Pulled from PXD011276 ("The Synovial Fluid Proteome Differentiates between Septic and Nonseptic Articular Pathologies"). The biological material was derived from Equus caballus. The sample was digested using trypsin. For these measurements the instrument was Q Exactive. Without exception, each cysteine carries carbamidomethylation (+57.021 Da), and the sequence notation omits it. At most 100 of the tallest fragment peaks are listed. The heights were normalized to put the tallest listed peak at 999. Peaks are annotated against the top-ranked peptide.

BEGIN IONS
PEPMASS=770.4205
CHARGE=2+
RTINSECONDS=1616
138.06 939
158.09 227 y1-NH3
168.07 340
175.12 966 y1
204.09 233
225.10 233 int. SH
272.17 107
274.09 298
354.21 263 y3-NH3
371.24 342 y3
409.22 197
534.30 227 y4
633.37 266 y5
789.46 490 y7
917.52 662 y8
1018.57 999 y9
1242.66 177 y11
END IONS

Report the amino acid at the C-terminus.
Arginine, symbol R.

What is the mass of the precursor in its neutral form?
The m/z less the proton mass (1.00728), all multiplied by 2, is 1538.826 Da.

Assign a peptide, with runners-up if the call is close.
1. LSPSHTQGVVYPVR [99%]

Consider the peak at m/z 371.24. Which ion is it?
m/z 371.24 is y3: the last 3 residues (PVR), charge 1+.

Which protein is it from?
Basement membrane-specific heparan sulfate proteoglycan core protein (HSPG2, F7DMY7), residues 2559 to 2572.